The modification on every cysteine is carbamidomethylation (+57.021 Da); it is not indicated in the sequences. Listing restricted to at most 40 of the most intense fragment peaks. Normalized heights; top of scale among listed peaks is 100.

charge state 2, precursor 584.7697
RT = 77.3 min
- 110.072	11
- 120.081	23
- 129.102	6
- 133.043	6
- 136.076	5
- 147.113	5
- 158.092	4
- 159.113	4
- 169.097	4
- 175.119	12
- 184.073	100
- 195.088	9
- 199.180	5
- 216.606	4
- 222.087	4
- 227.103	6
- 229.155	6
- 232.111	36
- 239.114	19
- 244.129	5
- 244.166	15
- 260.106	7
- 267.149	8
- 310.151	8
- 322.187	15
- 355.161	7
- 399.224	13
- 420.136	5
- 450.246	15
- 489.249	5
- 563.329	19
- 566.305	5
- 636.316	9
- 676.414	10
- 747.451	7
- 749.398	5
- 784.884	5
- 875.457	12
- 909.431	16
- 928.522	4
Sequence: CVCLFGGMPK, probability 0.99
Modifications: only the fixed ones | Error: +0.8 ppm | Backbone bonds with an ion: 6 of 9 | Protein: RNA helicase (A0A0F7SV88) | Protein positions: 276-285 | Organism: Phaffia rhodozyma
Ions assigned:
- 110.072	11 (unknown)
- 120.081	23 (imm F)
- 129.102	6 (y1-H2O)
- 133.043	6 (a1)
- 136.076	5 (unknown)
- 147.113	5 (y1)
- 158.092	4 (unknown)
- 159.113	4 (unknown)
- 169.097	4 (unknown)
- 175.119	12 (unknown)
- 184.073	100 (unknown)
- 195.088	9 (unknown)
- 199.180	5 (unknown)
- 216.606	4 (unknown)
- 222.087	4 (unknown)
- 227.103	6 (unknown)
- 229.155	6 (unknown)
- 232.111	36 (a2)
- 239.114	19 (unknown)
- 244.129	5 (unknown)
- 244.166	15 (y2)
- 260.106	7 (b2)
- 267.149	8 (unknown)
- 310.151	8 (y6-NH3(2+))
- 322.187	15 (unknown)
- 355.161	7 (unknown)
- 399.224	13 (unknown)
- 420.136	5 (b3)
- 450.246	15 (unknown)
- 489.249	5 (y5)
- 563.329	19 (unknown)
- 566.305	5 (unknown)
- 636.316	9 (y6)
- 676.414	10 (unknown)
- 747.451	7 (unknown)
- 749.398	5 (y7)
- 784.884	5 (unknown)
- 875.457	12 (unknown)
- 909.431	16 (y8)
- 928.522	4 (unknown)

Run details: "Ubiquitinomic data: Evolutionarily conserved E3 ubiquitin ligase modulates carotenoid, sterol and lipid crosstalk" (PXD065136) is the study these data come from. Biological source: Phaffia rhodozyma. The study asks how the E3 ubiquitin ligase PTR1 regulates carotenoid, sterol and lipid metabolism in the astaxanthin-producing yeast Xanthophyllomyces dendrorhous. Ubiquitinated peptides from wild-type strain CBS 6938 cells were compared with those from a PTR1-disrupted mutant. Experimental condition: strain: CBS 6938; genotype: wild type; material: cells; time: 12 h culture; extract: K-ε-GG ubiquitin remnant peptide enrichment. The protein sample was treated with trypsin for digestion. Instrument and fragmentation method: Q Exactive HF-X, HCD.